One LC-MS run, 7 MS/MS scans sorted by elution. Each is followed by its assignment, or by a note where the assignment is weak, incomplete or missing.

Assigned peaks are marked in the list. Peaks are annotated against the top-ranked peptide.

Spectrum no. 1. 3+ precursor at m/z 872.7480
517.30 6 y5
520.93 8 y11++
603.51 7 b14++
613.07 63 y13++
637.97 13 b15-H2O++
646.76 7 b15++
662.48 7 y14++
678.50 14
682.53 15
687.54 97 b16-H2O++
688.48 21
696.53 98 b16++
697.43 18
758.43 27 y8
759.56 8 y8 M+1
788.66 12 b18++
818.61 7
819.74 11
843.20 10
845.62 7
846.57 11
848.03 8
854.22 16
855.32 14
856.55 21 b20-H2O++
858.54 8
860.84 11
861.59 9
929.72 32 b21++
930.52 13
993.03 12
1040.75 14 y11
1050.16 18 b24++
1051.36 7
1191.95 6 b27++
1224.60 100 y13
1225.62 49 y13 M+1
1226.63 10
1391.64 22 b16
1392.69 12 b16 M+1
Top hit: GAHAHSGPTSAGSSSVPSPGQPGSPSVSK picked at isotope +1
ID confidence: 0.60
Other candidates: GAHAHSGPTSAGSSSVPSPGQ(+0.98)PGSPSVSK [0.10]
Either deamidation, or the instrument picked a heavier isotope.
Measured neutral mass: 2615.222 Da (M+1 peak)

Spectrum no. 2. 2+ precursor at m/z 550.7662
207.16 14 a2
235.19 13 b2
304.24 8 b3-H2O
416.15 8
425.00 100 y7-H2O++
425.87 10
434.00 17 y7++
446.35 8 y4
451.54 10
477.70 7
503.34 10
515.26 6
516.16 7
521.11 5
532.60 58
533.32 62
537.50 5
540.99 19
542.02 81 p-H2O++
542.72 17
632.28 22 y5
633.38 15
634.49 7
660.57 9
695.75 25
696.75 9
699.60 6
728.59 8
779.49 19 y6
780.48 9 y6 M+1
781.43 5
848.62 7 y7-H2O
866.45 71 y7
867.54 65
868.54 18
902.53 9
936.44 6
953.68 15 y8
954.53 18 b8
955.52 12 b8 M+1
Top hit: FSSFE(+57.02)EAVK
ID confidence: 0.35
Other candidates: FSSFEE(+57.02)AVK [0.35]
Too few site-determining ions to place the modification firmly.
Measured neutral mass: 1099.518 Da

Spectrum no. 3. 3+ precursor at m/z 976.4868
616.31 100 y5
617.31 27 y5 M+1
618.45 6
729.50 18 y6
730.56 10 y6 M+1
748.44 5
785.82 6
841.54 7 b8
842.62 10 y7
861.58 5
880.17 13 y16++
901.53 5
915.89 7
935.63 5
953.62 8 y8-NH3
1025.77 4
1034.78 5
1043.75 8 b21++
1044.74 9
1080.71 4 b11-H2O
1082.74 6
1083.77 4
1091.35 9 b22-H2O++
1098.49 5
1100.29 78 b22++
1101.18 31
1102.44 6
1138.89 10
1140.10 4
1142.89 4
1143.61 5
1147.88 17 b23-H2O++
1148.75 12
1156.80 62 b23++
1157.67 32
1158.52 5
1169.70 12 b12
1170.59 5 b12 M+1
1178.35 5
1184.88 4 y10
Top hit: SPQAQDTLGSLAGGQTGC(+71.04)TIQLLPEQDK
ID confidence: 0.35
Other candidates: none
Measured neutral mass: 2926.439 Da

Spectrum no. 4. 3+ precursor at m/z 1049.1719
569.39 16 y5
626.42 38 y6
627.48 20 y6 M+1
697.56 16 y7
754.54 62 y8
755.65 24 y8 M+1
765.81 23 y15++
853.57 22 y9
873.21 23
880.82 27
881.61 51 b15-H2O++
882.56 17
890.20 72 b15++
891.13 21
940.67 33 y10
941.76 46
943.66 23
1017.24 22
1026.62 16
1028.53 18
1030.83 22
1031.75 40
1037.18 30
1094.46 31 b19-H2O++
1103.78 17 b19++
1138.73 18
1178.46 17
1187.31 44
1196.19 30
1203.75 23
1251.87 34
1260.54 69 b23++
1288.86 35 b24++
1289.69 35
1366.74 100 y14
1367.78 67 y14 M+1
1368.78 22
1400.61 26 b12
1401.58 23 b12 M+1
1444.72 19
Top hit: M(+15.99)DHFEGPPPNYVN(+0.98)TYPTDLSVGAGPAILR
ID confidence: 0.40
Other candidates: M(+15.99)DHFEGPPPN(+0.98)YVNTYPTDLSVGAGPAILR [0.30]; M(+15.99)DHFEGPPPNYVNTYPTDLSVGAGPAILR picked at isotope +1 [0.05]
Measured neutral mass: 3144.494 Da

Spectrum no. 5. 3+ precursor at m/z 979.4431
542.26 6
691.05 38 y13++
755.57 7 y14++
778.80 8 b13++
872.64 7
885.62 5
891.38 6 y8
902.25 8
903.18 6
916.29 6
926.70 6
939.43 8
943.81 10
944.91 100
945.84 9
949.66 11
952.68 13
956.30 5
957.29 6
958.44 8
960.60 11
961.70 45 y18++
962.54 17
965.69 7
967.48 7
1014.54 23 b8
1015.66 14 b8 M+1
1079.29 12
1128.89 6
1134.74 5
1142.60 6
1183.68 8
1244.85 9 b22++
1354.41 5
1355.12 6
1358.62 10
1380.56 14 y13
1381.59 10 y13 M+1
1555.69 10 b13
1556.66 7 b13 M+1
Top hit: MTTWHIMIPSDIEPDGGYSQDISEGR picked at isotope +1
ID confidence: 0.45
Other candidates: none
Measured neutral mass: 2935.307 Da (M+1 peak)

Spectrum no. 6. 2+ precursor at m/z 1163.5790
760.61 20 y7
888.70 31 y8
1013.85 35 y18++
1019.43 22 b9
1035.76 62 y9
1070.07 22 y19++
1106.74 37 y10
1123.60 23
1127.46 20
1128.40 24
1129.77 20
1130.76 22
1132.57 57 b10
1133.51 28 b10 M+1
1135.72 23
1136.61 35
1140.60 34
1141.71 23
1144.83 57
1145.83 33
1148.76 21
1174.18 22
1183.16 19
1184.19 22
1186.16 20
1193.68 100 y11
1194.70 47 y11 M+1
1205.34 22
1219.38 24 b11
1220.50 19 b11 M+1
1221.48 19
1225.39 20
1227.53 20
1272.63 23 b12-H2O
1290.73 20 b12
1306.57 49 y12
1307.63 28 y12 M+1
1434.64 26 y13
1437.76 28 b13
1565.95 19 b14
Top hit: DALSSC(+57.02)QEQLSAFQTLAQSLK picked at isotope +1
ID confidence: 0.90
Other candidates: none
Modifications: carbamidomethylation on C6 | Intensity explained: 58% | Source protein: Dystonin (Dst, Q91ZU6) | Measured neutral mass: 2325.143 Da (M+1 peak) | Stretches of unproven order: D1-A2, S4-E8, T15-K21

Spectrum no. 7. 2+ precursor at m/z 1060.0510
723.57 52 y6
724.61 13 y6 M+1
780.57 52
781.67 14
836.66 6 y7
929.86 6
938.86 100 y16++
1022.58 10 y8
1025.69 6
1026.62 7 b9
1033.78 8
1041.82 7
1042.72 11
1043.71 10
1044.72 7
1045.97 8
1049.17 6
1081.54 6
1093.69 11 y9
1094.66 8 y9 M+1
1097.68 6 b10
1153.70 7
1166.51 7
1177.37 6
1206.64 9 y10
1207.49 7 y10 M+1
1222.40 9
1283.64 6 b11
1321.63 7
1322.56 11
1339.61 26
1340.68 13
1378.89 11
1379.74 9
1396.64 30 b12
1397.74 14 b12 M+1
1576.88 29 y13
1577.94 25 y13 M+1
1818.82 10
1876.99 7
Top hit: NEPTTPSWLAE(+57.02)IPPWVPK
ID confidence: 0.40
Other candidates: none
Measured neutral mass: 2118.087 Da

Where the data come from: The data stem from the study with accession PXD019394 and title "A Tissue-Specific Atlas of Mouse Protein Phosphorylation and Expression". Derived from Mus musculus. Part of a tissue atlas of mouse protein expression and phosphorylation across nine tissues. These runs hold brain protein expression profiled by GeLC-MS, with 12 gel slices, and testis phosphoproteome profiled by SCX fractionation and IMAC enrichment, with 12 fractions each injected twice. Conditions of this sample: run type: fraction series; material: brain; extract: whole proteome, in-gel tryptic digest; fraction: 1. Protease for the digest: trypsin. The mass spectrometer used was LTQ Orbitrap, with CID as the fragmentation method. Expect fragment mass errors of up to 0.5 m/z.